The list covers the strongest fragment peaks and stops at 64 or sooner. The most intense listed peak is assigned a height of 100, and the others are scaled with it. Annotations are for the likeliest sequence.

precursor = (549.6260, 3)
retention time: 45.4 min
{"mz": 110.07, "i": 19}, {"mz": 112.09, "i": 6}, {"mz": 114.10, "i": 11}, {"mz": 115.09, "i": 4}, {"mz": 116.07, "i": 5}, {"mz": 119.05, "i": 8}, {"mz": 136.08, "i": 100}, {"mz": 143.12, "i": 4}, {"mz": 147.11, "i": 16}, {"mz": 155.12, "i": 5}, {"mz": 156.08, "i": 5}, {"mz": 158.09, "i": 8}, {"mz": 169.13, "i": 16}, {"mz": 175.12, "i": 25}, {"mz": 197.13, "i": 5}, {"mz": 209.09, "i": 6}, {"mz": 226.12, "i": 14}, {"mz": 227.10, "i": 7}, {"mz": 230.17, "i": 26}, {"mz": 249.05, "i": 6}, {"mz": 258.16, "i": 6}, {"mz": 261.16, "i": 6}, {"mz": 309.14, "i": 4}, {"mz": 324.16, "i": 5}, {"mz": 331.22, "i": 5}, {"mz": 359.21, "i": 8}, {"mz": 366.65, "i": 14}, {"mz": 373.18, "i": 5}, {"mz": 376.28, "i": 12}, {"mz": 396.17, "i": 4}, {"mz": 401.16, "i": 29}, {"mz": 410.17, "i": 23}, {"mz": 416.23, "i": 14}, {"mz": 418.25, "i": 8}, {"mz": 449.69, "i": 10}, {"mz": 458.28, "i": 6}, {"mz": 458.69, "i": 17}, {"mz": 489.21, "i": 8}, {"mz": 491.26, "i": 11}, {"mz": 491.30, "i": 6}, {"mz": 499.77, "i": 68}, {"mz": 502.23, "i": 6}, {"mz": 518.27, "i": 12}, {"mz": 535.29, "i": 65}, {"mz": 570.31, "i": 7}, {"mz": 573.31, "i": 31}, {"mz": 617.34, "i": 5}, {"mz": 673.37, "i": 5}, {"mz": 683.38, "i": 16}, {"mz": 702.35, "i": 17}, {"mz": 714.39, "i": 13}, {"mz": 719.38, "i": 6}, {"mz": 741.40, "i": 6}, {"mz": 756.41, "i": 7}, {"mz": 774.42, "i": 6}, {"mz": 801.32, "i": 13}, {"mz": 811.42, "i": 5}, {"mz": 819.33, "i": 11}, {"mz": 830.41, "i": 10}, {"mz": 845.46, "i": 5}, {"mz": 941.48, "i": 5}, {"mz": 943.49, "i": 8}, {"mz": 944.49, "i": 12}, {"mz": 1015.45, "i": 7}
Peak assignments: 376.28: y1 +K(tmt), 491.30: y2 +D, 331.22: b1 +(tmt)-T, 418.25: b2 +S, 741.40: b5 +PPE, 230.17: whole tag
Match: (tmt)-TSPPEAGESADK(tmt) (90%)
Modified residues: a TMT 6/10/11-plex tag on the N-terminus and a TMT 6/10/11-plex tag on K12; Precursor error: -0.2 ppm; Intensity explained: 7%

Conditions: Sample: Drosophila melanogaster. iPOND (isolation of proteins on nascent DNA) coupled to TMT quantitative proteomics was used to identify replication fork-associated proteins in post-MZT Drosophila embryos and cultured S2 cells. EdU pulse-labelled samples were compared with thymidine chase controls across biological replicates multiplexed in one TMT experiment per system. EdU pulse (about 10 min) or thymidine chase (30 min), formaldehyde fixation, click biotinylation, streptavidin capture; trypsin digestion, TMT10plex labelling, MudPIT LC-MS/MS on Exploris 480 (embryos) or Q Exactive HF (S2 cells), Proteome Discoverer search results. Sample details: extract: iPOND streptavidin pull-down of EdU-labelled nascent chromatin; multiplexed conditions: EdU pulse and thymidine chase replicates. Cleaved with trypsin. For these spectra the fragmentation method was HCD.